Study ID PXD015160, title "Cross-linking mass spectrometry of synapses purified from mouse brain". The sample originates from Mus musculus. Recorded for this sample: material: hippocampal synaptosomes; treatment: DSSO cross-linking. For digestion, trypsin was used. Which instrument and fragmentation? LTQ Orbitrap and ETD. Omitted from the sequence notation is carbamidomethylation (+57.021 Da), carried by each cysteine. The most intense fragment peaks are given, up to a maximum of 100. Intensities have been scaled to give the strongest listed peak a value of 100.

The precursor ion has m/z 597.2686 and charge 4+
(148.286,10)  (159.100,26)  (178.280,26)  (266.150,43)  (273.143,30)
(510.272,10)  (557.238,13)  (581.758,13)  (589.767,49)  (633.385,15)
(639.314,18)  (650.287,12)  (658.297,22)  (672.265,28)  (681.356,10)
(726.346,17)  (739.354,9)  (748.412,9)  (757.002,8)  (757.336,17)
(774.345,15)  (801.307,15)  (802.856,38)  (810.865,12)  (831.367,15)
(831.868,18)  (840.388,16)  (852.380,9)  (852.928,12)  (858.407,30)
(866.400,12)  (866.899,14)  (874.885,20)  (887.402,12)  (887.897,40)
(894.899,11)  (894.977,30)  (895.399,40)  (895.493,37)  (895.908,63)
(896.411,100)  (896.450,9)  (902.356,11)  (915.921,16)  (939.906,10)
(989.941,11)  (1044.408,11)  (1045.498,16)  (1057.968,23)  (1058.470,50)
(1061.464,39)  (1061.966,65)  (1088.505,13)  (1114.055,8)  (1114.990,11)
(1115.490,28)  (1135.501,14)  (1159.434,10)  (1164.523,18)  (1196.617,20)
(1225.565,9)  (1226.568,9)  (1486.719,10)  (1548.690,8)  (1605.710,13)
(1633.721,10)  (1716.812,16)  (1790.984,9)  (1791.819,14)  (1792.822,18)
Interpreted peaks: 159.100 (z1), 273.143 (z2), 557.238 (z4), 672.265 (z5), 801.307 (z6), 902.356 (z7), 581.758 (z9^2), 650.287 (z10^2), 774.345 (z12^2), 802.856 (z13^2), 831.367 (z14^2), 874.885 (z15^2), 1061.464 (z18^2), 757.002 (z19^3), 266.150 (c2), 510.272 (c4), 639.314 (c5), 726.346 (c6), 840.388 (c8), 1088.505 (c10), 1225.565 (c11), 858.407 (c15^2), 915.921 (c16^2), 1057.968 (c18^2), 1114.990 (c19^2), 1548.690 (z12+1), 1605.710 (z13+1), 757.336 (z19^3 isotope), 831.868 (z14^2 isotope), 1058.470 (c18^2 isotope), 1061.966 (z18^2 isotope), 1115.490 (c19^2 isotope), 1226.568 (c11 isotope)
Possible identities: {"TFFPESGGFTHIFTEDM[Oxidation]HNR": "99%"}
Error: -1.3 ppm
Explained intensity: 48%
Cleavages seen: 15 of 19
Protein's organism: Mus musculus
Measured neutral mass: 2385.045 Da